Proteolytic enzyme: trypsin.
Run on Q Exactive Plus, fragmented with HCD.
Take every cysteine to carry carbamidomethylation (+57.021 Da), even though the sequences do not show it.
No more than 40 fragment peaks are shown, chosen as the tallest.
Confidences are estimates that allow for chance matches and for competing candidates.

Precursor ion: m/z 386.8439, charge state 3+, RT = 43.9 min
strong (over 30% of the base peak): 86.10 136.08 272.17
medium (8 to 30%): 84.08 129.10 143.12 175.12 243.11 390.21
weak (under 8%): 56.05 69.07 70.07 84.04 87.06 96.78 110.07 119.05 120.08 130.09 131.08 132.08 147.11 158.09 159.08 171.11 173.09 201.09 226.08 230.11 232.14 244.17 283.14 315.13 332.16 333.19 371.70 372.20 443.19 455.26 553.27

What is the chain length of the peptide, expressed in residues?
Peptide length = 10 residues.

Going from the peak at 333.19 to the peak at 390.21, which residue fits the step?
gap=57.02; residue=glycine (G); residue mass=57.02

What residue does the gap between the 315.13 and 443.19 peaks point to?
With a residue mass of 128.06, glutamine (Q) matches the gap of 128.06.

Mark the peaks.
175.12 (y1 +R); 232.14 (y2 +G); 333.19 (y3 +T); 390.21 (y4 +G); 553.27 (y5 +Y); 201.09 (b2 +AE); 315.13 (b3 +N); 443.19 (b4 +Q); 158.09 (y1-NH3); 372.20 (y4-H2O); 173.09 (a2); 131.08 (int GT-CO); 159.08 (int GT); 243.11 (int NQ); 84.04 (imm(E-H2O)); 87.06 (imm(N)); 136.08 (imm(Y))

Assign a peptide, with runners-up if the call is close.
1. AENQYYGTGR (99%)